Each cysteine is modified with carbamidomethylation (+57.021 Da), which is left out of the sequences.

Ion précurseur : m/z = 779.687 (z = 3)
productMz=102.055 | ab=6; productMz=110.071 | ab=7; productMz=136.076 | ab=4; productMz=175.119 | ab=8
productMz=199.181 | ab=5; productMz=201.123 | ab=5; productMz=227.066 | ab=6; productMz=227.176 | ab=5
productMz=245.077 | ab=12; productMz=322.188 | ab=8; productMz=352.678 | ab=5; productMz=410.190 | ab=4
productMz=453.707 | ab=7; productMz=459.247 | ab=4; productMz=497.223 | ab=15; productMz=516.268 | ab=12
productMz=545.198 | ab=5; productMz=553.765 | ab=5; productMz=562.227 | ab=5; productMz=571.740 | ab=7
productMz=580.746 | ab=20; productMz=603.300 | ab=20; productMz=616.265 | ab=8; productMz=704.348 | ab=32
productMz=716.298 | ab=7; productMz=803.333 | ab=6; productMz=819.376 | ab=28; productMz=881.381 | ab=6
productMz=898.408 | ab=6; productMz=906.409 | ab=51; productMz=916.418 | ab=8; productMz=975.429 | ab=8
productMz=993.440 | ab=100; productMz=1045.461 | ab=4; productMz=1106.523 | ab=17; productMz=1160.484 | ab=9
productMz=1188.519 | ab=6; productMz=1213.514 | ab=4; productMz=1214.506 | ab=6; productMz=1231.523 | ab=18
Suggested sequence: [Carbamyl]-EDYHKSLEDALSSDTSGHFR
Estimated confidence: 0.90
Runners-up: EDYHK[Carbamyl]SLEDALSSDTSGHFR (prob. 0.05)
The fragments leave the site open.
Mods: carbamylation on the N-terminus
Theoretical neutral mass: 2336.0305 Da
Intensity explained: 94%
Cleavages seen: 15 of 19
Protein match: Annexin A6 (ANXA6, P08133)
Position in protein: 479-498
Observed mass: 2336.039 Da
Fragment annotation (top candidate):
productMz=102.055 | ab=6 | id=E immonium; productMz=110.071 | ab=7 | id=H immonium; productMz=136.076 | ab=4 | id=Y immonium; productMz=175.119 | ab=8 | id=y1
productMz=199.181 | ab=5 | id=n/a; productMz=201.123 | ab=5 | id=internal SL; productMz=227.066 | ab=6 | id=internal ED-H2O; productMz=227.176 | ab=5 | id=n/a
productMz=245.077 | ab=12 | id=internal ED; productMz=322.188 | ab=8 | id=y2; productMz=352.678 | ab=5 | id=y6 2+; productMz=410.190 | ab=4 | id=y7 2+
productMz=453.707 | ab=7 | id=y8 2+; productMz=459.247 | ab=4 | id=y3; productMz=497.223 | ab=15 | id=y9 2+; productMz=516.268 | ab=12 | id=y4
productMz=545.198 | ab=5 | id=n/a; productMz=553.765 | ab=5 | id=y10 2+; productMz=562.227 | ab=5 | id=n/a; productMz=571.740 | ab=7 | id=b9-H2O 2+
productMz=580.746 | ab=20 | id=b9 2+; productMz=603.300 | ab=20 | id=y5; productMz=616.265 | ab=8 | id=b10 2+; productMz=704.348 | ab=32 | id=y6
productMz=716.298 | ab=7 | id=b5; productMz=803.333 | ab=6 | id=b6; productMz=819.376 | ab=28 | id=y7; productMz=881.381 | ab=6 | id=n/a
productMz=898.408 | ab=6 | id=b7-H2O; productMz=906.409 | ab=51 | id=y8; productMz=916.418 | ab=8 | id=b7; productMz=975.429 | ab=8 | id=y9-H2O
productMz=993.440 | ab=100 | id=y9; productMz=1045.461 | ab=4 | id=b8; productMz=1106.523 | ab=17 | id=y10; productMz=1160.484 | ab=9 | id=b9
productMz=1188.519 | ab=6 | id=n/a; productMz=1213.514 | ab=4 | id=b10-H2O; productMz=1214.506 | ab=6 | id=b10-NH3; productMz=1231.523 | ab=18 | id=b10

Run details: The sample comes from Homo sapiens. Sample details: clinical group: histologically normal; time: adult; material: CD4+ T cells; extract: SDS-PAGE gel protein fractionation; method: gel fractionation, LTQ Orbitrap Velos; fraction: 31. Proteolytic enzyme: trypsin. The fragments were produced by HCD.